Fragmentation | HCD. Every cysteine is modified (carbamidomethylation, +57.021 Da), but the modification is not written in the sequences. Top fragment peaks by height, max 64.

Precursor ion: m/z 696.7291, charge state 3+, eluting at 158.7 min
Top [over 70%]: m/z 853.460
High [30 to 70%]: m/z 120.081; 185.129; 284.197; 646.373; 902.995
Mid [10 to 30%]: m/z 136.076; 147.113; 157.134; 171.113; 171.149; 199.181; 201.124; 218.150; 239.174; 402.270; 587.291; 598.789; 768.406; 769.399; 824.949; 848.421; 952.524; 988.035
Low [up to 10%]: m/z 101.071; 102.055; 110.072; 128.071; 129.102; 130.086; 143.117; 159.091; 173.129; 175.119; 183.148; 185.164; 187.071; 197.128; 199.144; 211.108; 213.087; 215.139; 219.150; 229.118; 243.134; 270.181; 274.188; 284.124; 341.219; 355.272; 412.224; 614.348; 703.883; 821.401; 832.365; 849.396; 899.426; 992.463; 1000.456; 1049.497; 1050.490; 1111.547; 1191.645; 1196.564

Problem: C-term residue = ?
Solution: K, that is, lysine.

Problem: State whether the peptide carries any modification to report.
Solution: None.

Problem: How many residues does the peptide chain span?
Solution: Residue count: 20.

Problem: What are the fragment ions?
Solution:
147.113	y1+ +K
218.150	y2+ +A
402.270	y4+ +AI
614.348	y6+ +PD
646.373	y12++
703.883	y13++ +D
768.406	y14++ +E
824.949	y15++ +I
853.460	y16++ +G
902.995	y17++ +V
952.524	y18++ +V
185.129	b2+ +IA
284.197	b3+ +V
129.102	y1-H2O+
130.086	y1-NH3+
201.124	y2-NH3+
157.134	a2+
143.117	int(AV-CO)
171.113	int(AV)
171.149	int(VV-CO)
187.071	int(DA)
197.128	int(PV)
199.144	int(VV)
211.108	int(EV-H2O)
213.087	int(DP)
215.139	int(IE-CO)
229.118	int(EV)
243.134	int(IE)
270.181	int(AVV)
284.124	int(PDA)
102.055	imm E

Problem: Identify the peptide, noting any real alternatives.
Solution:
1. IAVVGIEDPVRPEVPDAIAK - very strong

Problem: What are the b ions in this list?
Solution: b2 and b3.

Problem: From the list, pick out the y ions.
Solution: y1, y2, y4, y6, y12, y13, y14, y15, y16, y17 and y18.

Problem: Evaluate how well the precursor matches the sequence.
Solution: The m/z should be 696.7282 in theory, so the error is +1.3 ppm.